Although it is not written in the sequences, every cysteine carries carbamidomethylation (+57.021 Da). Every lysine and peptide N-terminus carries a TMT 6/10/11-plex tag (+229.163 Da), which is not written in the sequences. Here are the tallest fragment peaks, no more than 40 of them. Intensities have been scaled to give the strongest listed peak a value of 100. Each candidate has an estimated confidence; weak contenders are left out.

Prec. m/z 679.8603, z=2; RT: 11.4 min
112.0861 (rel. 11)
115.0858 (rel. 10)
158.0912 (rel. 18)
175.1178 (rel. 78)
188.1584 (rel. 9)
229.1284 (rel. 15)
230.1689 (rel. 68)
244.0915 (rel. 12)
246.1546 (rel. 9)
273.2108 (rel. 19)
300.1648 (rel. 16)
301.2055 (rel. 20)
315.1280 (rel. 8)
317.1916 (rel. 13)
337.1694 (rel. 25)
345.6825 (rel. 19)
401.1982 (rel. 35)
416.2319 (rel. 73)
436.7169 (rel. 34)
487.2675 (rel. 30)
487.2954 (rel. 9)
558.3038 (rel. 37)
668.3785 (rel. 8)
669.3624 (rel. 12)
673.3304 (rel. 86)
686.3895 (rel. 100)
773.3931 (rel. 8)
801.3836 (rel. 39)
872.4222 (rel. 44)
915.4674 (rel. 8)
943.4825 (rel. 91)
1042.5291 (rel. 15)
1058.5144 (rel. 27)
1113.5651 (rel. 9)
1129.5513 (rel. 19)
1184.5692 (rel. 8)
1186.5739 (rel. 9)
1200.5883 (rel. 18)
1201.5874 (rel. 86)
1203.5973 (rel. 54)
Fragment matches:
| m/z | ion |
|---|---|
| 175.1178 | y1 +R |
| 246.1546 | y2 +A |
| 317.1916 | y3 +A |
| 487.2954 | y5 +AV |
| 686.3895 | y7 +QA |
| 943.4825 | y10 +AAD |
| 1058.5144 | y11 +D |
| 301.2055 | b1 +A |
| 416.2319 | b2 +D |
| 487.2675 | b3 +A |
| 558.3038 | b4 +A |
| 673.3304 | b5 +D |
| 801.3836 | b6 +Q |
| 872.4222 | b7 +A |
| 1042.5291 | b9 +AV |
| 1113.5651 | b10 +A |
| 158.0912 | y1-NH3 |
| 229.1284 | y2-NH3 |
| 300.1648 | y3-NH3 |
| 669.3624 | y7-NH3 |
| 273.2108 | a1 |
| 773.3931 | a6 |
| 244.0915 | internal DQ |
| 315.1280 | internal ADQ |
| 112.0861 | imm(R-NH3) |
| 230.1689 | intact tag |
Likeliest peptide: ADAADQAAVAAR, probability 99%
Modifications: only the fixed ones
Formula: C53[13C]4H96N17[15N]O20
Theoretical neutral mass: 1357.7153 Da
Intensity explained: 72%
Bond coverage: 10 of 11
Residues the ladder does not order: A8-V9

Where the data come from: The digest was prepared with trypsin. MS2 fragmentation method: HCD.